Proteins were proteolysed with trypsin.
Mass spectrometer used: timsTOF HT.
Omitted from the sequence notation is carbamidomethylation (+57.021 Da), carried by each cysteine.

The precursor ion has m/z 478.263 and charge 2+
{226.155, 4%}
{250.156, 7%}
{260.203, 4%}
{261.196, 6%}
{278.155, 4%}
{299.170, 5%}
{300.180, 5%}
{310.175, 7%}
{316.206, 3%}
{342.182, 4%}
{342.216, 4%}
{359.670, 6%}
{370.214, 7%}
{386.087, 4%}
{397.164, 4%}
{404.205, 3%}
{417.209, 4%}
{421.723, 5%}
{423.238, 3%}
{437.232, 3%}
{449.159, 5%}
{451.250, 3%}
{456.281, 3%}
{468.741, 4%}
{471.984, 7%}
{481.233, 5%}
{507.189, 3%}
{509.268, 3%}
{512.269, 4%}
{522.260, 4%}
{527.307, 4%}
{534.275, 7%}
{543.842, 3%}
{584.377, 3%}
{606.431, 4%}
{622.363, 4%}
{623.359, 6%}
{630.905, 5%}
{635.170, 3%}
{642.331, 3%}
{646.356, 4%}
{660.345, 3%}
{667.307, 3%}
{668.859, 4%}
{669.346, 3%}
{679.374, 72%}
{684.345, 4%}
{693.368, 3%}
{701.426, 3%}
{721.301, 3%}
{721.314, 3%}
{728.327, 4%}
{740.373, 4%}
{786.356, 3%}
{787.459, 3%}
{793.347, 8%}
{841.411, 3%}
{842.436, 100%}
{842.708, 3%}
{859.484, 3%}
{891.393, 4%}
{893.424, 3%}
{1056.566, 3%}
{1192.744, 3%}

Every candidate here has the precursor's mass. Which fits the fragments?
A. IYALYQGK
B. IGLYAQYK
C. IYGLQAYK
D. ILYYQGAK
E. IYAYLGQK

Answer: C
The b and y ion matches total 3 for A, 5 for B, 7 for C, 2 for D and 3 for E.

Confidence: confident, 98%
Labelled peaks: int(GLQ) = 299.170, y2 = 310.175, y7²⁺ = 421.723, y4 = 509.268, y5 = 622.363, b6 = 646.356, y6 = 679.374, y7 = 842.436